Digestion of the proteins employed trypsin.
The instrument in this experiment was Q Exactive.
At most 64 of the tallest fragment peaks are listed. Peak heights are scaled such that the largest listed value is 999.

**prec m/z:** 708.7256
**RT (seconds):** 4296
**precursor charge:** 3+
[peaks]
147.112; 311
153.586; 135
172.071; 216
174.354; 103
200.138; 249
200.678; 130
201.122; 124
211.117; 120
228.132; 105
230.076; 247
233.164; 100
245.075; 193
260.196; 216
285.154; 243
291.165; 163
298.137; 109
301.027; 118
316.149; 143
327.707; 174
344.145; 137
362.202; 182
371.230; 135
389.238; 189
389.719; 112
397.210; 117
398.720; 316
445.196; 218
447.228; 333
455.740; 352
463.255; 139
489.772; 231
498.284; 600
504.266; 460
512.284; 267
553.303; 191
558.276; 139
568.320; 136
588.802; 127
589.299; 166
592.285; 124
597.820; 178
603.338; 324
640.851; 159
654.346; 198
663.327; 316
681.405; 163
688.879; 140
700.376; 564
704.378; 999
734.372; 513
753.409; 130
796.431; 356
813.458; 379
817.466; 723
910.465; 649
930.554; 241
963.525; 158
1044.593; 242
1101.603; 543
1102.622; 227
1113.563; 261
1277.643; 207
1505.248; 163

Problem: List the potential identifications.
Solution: KRGPELDNIGNLLTVDEIK
How sure: 0.99

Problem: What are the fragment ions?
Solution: 147.112 y1, 260.196 y2, 389.238 y3, 504.266 y4, 603.338 y5, 704.378 y6, 817.466 y7, 930.554 y8, 1044.593 y9, 1101.603 y10, 568.320 b5, 681.405 b6, 796.431 b7, 398.720 b7(2+), 910.465 b8, 455.740 b8(2+), 512.284 b9(2+), 597.820 b11(2+), 654.346 b12(2+), 371.230 y3-H2O, 389.719 b7-H2O(2+), 447.228 b8-NH3(2+), 588.802 b11-H2O(2+), 589.299 b11-NH3(2+), 172.071 internal GN, 200.138 internal NI-CO, 201.122 internal TV, 228.132 internal NI, 230.076 internal DN, 245.075 internal DE, 285.154 internal NIG, 298.137 internal TVD-H2O, 316.149 internal TVD, 344.145 internal VDE, 397.210 internal GPEL, 445.196 internal TVDE

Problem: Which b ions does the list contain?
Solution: b5, b6, b7, b8, b9, b11 and b12.